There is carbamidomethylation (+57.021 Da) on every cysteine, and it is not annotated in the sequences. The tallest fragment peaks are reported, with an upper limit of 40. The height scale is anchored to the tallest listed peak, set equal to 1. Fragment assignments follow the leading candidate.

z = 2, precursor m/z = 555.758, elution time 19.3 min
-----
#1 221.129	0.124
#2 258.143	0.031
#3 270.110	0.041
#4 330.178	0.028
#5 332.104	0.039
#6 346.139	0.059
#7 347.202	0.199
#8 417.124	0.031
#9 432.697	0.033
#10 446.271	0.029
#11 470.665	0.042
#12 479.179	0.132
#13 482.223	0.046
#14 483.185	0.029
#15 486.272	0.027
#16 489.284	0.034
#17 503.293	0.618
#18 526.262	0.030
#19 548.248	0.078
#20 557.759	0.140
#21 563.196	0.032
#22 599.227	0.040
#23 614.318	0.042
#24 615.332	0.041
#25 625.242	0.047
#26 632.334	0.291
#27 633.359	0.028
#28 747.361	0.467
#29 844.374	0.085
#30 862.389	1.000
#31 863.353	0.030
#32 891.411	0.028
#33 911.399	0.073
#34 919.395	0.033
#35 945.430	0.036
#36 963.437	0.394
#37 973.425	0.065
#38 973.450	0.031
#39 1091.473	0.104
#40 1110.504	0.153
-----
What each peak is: {"y(3) +TAR": 347.20, "y(4) +V": 446.27, "y(5) +G": 503.29, "y(6) +E": 632.33, "y(7) +D": 747.36, "y(8) +D": 862.39, "y(9) +T": 963.44, "y(9)++": 482.22, "b(4)": 479.18, "y(3)-NH3": 330.18, "y(5)-NH3": 486.27, "y(6)-H2O": 614.32, "y(8)-H2O": 844.37, "y(9)-H2O": 945.43, "b(3)-H2O": 346.14, "a(2)": 221.13, "parent": 1110.50, "internal GVT": 258.14, "internal DDEG": 417.12}
Leading candidate: FTDDEGVTAR [0.99]
Chemical formula: C46H71N13O19; Share of listed intensity explained: 79%; Cleavages seen: 7 of 9; From protein: Delta 3,5-delta2,4-dienoyl-CoA isomerase (CCNA_00358, A0A0H3C541); Position in protein: 76-85; Taxon: Caulobacter vibrioides

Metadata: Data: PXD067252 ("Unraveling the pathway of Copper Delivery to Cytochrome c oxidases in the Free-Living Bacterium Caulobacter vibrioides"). This sample is of Caulobacter vibrioides NA1000 origin. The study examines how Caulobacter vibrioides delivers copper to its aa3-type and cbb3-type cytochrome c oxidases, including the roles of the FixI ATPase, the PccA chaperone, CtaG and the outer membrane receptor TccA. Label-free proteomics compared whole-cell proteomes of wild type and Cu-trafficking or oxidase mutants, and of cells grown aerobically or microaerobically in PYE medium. Experimental condition: strain: NA1000; material: whole cells. The digest was prepared with trypsin. Acquisition instrument: timsTOF Pro.